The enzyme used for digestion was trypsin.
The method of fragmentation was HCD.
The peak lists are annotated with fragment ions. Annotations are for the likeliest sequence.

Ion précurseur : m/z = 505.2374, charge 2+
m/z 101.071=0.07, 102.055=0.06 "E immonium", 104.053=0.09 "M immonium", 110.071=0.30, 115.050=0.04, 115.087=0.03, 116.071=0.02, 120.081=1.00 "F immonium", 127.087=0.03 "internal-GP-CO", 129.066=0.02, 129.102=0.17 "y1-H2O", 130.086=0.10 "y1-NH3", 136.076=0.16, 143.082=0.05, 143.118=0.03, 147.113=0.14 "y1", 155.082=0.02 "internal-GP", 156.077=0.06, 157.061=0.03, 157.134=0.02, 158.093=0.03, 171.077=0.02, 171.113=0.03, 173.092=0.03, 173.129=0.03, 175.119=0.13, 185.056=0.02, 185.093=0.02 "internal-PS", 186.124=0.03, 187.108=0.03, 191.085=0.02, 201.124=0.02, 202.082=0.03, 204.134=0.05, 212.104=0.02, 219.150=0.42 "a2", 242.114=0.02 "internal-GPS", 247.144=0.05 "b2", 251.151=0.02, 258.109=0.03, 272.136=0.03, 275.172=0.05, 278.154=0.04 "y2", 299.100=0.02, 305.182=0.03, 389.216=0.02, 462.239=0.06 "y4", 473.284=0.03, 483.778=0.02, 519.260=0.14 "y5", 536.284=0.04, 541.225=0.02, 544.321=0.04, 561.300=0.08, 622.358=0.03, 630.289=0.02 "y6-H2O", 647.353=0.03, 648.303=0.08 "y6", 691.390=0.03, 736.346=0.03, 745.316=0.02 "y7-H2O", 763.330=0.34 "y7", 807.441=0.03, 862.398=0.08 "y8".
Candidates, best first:
* FVDEGPSMK (almost certain)
Modified residues: none | Formula: C44H68N10O15S | Error: +1.6 ppm | Share of listed intensity explained: 61% | Backbone bonds with an ion: 7 of 8 | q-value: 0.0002 | Precursor neutral mass: 1008.460 Da | Termini: one end was not made by the enzyme | Residues the ladder does not order: P6-S7